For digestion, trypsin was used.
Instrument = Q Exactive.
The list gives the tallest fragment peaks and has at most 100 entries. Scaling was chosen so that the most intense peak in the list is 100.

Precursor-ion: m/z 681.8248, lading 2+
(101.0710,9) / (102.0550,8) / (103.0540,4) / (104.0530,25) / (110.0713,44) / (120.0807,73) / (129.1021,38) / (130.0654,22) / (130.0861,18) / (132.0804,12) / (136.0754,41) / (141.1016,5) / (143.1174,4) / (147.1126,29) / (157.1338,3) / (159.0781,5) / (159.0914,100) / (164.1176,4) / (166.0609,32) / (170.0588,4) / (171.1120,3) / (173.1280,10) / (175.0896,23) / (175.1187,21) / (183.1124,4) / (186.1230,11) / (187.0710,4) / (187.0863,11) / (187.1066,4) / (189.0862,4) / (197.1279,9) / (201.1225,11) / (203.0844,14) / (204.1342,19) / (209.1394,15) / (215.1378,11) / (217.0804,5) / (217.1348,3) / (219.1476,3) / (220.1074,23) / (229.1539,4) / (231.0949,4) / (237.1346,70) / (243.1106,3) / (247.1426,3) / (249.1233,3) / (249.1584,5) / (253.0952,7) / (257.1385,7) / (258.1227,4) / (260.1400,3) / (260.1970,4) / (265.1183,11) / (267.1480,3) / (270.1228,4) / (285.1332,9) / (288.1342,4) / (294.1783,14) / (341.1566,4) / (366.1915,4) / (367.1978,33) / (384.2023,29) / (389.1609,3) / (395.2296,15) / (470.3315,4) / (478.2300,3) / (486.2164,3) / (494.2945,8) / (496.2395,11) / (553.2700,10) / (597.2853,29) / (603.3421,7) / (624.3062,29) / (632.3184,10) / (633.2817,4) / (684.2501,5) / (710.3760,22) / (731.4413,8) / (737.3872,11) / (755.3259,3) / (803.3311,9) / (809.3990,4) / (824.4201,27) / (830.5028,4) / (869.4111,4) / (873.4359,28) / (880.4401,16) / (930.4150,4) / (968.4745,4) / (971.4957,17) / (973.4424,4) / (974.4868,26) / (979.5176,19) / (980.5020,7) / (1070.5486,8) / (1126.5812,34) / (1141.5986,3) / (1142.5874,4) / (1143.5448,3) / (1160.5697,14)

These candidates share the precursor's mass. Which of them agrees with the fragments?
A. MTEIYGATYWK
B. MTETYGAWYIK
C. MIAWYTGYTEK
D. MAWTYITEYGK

Selected: D, MAWTYITEYGK. Counting the matched b and y ions gives 1 for A, 3 for B, 2 for C and 11 for D.

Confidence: 0.99
Interpreted peaks: 102.0550 = immonium E, 104.0530 = immonium M, 129.1021 = y1-H2O, 130.0861 = y1-NH3, 136.0754 = immonium Y, 147.1126 = y1, 159.0914 = immonium W, 175.0896 = a2, 186.1230 = y2-H2O, 187.1066 = y2-NH3, 203.0844 = b2, 204.1342 = y2, 367.1978 = y3, 389.1609 = b3, 478.2300 = y4-H2O, 496.2395 = y4, 597.2853 = y5, 710.3760 = y6, 873.4359 = y7, 974.4868 = y8, 1143.5448 = y9-NH3, 1160.5697 = y9